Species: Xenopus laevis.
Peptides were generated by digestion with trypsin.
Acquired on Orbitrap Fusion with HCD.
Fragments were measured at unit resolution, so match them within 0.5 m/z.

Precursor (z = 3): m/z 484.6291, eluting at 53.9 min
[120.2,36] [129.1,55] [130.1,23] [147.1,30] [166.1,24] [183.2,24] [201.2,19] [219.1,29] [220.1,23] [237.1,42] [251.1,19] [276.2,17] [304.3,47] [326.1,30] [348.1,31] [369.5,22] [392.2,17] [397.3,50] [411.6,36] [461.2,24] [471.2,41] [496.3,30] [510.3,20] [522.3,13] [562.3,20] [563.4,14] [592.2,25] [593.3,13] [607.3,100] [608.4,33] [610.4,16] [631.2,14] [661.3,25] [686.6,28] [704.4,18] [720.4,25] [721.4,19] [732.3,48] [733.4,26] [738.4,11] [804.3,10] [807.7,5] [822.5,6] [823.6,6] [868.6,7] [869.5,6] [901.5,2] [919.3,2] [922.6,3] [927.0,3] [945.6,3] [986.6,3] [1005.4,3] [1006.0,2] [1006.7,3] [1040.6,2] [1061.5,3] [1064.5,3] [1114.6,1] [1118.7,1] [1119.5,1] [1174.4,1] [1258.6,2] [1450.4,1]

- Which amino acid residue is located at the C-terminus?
  Lysine [K].

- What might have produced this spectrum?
  VHPLDVAIPLHLK
Estimated confidence: 99%
Other contenders: none

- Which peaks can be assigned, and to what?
  129.1 y(1)-H2O+; 147.1 y(1)+; 219.1 b(2)-H2O+; 237.1 b(2)+; 304.3 y(5)++; 397.3 y(3)+; 510.3 y(4)+; 562.3 b(5)+; 607.3 y(5)+; 661.3 b(6)+; 704.4 a(7)+; 720.4 y(6)+; 732.3 b(7)+; 733.4 b(7)+ M+1; 1118.7 y(10)+

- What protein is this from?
  Regulator of nonsense transcripts 2 (upf2.L, A0A1L8GZD8), residues 1128 to 1140.